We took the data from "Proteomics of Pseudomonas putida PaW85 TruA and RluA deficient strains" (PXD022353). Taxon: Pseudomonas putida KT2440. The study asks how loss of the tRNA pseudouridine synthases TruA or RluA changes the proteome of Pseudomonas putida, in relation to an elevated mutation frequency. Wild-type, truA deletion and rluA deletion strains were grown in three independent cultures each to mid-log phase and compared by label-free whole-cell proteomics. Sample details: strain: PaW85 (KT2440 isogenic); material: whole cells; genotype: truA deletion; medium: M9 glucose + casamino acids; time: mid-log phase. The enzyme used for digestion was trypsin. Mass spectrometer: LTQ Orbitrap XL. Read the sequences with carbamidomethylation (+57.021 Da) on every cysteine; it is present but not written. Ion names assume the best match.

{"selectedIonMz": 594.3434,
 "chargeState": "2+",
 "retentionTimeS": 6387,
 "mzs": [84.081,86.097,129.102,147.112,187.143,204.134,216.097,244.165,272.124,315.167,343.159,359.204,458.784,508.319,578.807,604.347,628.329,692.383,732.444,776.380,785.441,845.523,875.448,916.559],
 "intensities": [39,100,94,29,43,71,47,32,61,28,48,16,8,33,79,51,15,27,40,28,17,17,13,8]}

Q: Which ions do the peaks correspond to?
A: 147.112 y1 +K; 204.134 y2 +G; 604.347 y6; 732.444 y7 +K; 845.523 y8 +L; 916.559 y9 +A; 458.784 y9(2+); 508.319 y10(2+) +V; 272.124 b3 +GDV; 343.159 b4 +A; 129.102 y1-H2O; 315.167 a4; 84.081 imm(K-NH3); 86.097 imm(L/I)

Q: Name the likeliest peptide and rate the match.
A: GDVALKGVMLGK - 0.99

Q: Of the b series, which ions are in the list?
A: b3 and b4.

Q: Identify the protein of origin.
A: Flagellar secretion chaperone FliS (fliS, Q88ES8), residues 49 to 60.

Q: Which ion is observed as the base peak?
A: m/z 86.097 is labelled imm(L/I), which refers to the immonium ion of leucine or isoleucine.